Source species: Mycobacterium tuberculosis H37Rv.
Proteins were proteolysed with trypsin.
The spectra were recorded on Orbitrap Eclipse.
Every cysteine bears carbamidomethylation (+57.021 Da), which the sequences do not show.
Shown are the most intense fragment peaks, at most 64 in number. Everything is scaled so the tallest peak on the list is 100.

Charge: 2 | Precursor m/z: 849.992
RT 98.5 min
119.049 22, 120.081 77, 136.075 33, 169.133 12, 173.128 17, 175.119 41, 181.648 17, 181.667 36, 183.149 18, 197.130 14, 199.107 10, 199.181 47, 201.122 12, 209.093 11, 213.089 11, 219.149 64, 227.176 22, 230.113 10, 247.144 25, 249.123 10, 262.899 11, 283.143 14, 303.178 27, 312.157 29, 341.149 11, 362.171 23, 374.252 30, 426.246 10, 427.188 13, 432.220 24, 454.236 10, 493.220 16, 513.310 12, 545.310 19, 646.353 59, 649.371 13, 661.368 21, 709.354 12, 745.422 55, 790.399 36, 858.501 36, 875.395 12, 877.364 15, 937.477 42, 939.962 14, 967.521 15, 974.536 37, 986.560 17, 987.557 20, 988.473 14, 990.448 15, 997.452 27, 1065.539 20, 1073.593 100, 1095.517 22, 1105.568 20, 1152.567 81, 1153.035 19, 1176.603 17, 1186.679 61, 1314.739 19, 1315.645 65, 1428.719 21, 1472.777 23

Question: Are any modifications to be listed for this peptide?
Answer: No, none.

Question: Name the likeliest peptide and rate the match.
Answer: LIGTQLSQLVTIEQR, probability 99%

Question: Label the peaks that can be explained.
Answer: y9 = 1073.59, y10 = 1186.68, y5 = 646.35, y6 = 745.42, a2 = 199.18, y1 = 175.12, y7 = 858.50, y2 = 303.18, y3 = 432.22, b2 = 227.18, y8 isotope = 987.56, y11 = 1314.74, y4 = 545.31, y8 = 986.56, b5 = 513.31

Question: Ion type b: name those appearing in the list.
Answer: b2 and b5.

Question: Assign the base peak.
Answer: The ion at m/z 1073.593 is y9, corresponding to the last 9 residues (SQLVTIEQR), charge 1+.

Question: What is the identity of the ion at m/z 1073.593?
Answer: It is y9 at m/z 1073.593: the last 9 residues (SQLVTIEQR), charge 1+.